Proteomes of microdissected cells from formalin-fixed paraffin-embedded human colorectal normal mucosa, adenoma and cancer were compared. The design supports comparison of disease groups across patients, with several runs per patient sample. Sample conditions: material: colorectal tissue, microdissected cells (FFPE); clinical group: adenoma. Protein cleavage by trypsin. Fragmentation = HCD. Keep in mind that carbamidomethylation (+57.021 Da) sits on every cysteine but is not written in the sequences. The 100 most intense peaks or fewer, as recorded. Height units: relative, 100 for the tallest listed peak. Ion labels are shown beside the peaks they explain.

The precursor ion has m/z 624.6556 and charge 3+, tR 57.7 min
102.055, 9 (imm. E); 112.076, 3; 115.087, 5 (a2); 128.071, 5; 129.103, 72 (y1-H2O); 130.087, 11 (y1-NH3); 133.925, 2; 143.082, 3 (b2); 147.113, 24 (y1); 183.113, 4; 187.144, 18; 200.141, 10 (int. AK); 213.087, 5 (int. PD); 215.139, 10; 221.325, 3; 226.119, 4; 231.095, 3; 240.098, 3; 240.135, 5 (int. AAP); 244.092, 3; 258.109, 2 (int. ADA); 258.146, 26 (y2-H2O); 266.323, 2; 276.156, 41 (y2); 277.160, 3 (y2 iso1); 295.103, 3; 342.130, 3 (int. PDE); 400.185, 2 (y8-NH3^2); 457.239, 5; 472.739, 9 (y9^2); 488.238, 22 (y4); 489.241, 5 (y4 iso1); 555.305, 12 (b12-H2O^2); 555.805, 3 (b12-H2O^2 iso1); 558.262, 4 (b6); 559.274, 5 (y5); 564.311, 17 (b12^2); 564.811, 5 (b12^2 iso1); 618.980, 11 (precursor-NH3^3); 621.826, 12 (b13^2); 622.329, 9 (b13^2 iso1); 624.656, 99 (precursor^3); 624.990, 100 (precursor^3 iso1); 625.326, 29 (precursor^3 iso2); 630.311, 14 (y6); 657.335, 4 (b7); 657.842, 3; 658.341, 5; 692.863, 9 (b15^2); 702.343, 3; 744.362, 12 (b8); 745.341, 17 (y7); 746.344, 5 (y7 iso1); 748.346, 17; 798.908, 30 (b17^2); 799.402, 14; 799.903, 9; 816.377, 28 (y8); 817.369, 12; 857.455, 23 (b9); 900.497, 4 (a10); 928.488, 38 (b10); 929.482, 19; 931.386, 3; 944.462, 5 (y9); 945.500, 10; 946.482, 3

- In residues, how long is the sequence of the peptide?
  Peptide length = 19 residues.

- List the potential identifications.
    AAGSRDVSLAKADAAPDEK - 99%

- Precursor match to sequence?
  Taking 624.6534 as the calculated m/z, the error equals +3.5 ppm.

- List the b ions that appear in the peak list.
  b2, b6, b7, b8, b9, b10, b12, b13, b15 and b17.

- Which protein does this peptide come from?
  Polymeric immunoglobulin receptor (PIGR, P01833), residues 567 to 585.